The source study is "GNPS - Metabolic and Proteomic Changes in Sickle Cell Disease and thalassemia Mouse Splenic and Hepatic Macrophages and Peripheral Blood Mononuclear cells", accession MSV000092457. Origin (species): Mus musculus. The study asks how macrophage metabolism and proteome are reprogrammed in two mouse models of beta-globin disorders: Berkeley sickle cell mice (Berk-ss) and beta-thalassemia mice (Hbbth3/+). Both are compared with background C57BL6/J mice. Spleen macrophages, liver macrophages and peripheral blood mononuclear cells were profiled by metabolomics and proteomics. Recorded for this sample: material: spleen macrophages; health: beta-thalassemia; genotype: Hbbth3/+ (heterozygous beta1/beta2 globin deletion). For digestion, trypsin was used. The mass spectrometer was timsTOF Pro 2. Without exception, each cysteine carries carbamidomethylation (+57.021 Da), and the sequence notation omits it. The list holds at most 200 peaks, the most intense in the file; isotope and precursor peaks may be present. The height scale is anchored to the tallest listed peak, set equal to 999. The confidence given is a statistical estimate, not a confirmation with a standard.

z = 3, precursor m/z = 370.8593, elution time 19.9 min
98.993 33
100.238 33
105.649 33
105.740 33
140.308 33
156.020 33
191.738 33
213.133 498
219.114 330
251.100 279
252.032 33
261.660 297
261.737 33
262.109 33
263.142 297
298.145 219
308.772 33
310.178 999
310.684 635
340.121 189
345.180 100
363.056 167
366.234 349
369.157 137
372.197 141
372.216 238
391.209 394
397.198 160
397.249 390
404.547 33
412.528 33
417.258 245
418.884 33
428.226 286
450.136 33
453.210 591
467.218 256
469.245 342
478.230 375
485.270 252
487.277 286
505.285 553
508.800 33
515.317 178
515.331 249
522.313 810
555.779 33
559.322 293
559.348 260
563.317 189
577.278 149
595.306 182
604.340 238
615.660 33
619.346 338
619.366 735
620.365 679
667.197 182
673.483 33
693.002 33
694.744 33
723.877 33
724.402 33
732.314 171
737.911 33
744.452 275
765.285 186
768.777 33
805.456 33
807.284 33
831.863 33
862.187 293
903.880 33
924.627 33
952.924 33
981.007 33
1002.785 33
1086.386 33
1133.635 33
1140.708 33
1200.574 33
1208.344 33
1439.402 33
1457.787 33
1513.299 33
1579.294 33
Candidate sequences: {"AFLCPSFLR": "moderate"}
Measured neutral mass: 1109.556 Da
Interpreted peaks: b2+ (219.11) | y4++ (261.66) | y4-NH3+ (505.29) | y4+ (522.31) | y5+ (619.37)